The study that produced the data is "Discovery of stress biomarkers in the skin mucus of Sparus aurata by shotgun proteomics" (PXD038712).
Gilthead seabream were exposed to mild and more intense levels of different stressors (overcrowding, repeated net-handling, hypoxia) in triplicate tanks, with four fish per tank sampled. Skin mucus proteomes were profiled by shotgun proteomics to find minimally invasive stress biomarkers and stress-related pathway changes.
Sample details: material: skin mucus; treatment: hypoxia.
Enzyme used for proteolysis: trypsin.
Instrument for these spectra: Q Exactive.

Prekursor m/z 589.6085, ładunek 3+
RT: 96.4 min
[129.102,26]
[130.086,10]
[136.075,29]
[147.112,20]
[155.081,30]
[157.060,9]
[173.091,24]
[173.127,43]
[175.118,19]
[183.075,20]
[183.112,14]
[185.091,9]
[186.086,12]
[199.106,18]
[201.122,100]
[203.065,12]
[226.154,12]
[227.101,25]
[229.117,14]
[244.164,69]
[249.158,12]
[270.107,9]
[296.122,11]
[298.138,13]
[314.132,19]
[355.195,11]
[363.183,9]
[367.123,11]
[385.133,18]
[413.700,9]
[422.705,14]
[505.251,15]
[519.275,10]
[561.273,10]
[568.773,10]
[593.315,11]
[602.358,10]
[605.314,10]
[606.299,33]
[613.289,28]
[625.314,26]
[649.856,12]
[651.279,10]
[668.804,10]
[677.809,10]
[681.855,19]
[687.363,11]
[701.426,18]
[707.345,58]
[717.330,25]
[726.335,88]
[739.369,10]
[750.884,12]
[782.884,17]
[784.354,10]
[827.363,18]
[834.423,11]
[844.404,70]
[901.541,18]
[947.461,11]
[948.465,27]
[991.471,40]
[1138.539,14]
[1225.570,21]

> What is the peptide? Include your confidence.
ISDPESFFHTTGC(cam)LR
ID confidence: 0.99

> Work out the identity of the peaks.
175.118 y1 | 505.251 y4 | 606.299 y5 | 707.345 y6 | 844.404 y7 | 422.705 y7(2+) | 991.471 y8 | 1138.539 y9 | 1225.570 y10 | 613.289 y10(2+) | 677.809 y11(2+) | 726.335 y12(2+) | 827.363 y14(2+) | 201.122 b2 | 413.700 y7-H2O(2+) | 668.804 y11-H2O(2+) | 717.330 y12-H2O(2+) | 183.112 b2-H2O | 298.138 b3-H2O | 173.127 a2 | 199.106 int PE-CO | 203.065 int SD | 227.101 int PE | 296.122 int PES-H2O | 314.132 int PES

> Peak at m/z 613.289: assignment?
The peak at m/z 613.289 comes from y10(2+), that is, the last 10 residues (SFFHTTGCLR), charge 2+.